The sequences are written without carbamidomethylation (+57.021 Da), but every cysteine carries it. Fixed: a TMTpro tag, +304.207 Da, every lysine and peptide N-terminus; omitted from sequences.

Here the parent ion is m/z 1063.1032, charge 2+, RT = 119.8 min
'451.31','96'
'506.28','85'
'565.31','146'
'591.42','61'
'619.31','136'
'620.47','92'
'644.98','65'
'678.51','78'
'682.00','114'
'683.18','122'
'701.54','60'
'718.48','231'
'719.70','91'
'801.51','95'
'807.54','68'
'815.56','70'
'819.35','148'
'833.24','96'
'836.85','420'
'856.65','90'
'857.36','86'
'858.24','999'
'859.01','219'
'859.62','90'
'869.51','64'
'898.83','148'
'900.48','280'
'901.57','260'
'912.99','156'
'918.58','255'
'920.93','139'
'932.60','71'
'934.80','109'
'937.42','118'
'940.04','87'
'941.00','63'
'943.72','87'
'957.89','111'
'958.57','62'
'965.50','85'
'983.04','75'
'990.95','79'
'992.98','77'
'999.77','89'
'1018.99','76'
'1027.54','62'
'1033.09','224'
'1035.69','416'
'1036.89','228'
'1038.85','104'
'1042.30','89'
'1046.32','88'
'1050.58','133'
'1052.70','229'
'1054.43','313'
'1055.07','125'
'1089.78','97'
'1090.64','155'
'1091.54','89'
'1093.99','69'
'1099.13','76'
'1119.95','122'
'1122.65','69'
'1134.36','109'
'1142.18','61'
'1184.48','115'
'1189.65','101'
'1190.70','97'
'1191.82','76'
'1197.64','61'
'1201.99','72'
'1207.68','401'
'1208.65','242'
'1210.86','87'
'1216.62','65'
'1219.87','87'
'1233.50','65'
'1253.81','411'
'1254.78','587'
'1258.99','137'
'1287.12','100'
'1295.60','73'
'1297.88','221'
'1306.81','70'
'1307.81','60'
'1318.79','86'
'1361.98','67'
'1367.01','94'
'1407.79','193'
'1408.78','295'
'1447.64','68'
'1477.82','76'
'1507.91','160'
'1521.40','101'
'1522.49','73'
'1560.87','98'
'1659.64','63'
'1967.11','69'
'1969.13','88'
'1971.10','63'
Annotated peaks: 451.31: y1, 565.31: y2, 678.51: y3, 807.54: y4, 1035.69: y6, 1207.68: y8, 1306.81: y9, 1407.79: y10, 506.28: b2, 619.31: b3, 718.48: b4, 918.58: b6, 1090.64: b8, 1318.79: b10, 1447.64: b11, 1560.87: b12, 644.98: y9-H2O^2+, 701.54: b4-NH3, 801.51: b5-H2O, 900.48: b6-H2O, 958.57: b7-NH3, 591.42: a3, 1189.65: b9 or y8-H2O, 1054.43: parent-H2O^2+, 1091.54: b8 iso1, 1208.65: y8 iso1, 1307.81: y9 iso1
Matches: {"SNIVTVGDVEEINK": 0.99}
Modifications: only the fixed ones
Mass error: -0.2 ppm
Intensity explained: 29%
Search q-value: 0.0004
Protein: Utrophin (UTRN, P46939)
Protein's organism: Homo sapiens
Measured neutral mass: 2124.192 Da

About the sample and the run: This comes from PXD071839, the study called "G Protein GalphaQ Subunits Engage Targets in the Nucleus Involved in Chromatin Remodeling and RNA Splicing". The sample was sourced from Homo sapiens. Sample conditions: strain: HEK293A; material: cells; extract: streptavidin pulldown of biotinylated proteins; multiplexed conditions: Galphaq(Q209L)-TurboID, Galphaq(wild type)-TurboID, TurboID-CaaX control. The peptides come from proteins digested with trypsin. These are CID spectra acquired on Orbitrap Fusion. Fragment masses are of low resolution, good to about 0.5 m/z.